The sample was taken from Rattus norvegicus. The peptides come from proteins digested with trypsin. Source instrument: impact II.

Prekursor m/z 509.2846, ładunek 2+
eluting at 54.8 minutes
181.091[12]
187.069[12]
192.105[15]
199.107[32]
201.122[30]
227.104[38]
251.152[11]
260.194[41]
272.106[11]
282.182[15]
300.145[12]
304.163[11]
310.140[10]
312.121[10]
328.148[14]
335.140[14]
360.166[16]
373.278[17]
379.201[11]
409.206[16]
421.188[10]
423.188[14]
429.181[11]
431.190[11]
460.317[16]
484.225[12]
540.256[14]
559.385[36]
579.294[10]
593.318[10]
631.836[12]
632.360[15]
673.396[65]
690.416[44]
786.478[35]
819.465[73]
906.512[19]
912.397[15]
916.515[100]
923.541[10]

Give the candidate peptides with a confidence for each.
1) TPEMVSLLK, secure, 99%

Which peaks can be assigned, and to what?
199.107: b2+
201.122: internal SL
227.104: internal PE
260.194: y2+
310.140: b3-H2O+
328.148: b3+
373.278: y3+
460.317: y4+
540.256: b5-H2O+
559.385: y5+
673.396: y6-NH3+
690.416: y6+
819.465: y7+
916.515: y8+

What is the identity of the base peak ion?
m/z: 916.515 | Ion: y8+ | Description: the last 8 residues (PEMVSLLK), charge 1+

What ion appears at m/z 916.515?
At m/z 916.515 the ion is y8+, which denotes the last 8 residues (PEMVSLLK), charge 1+.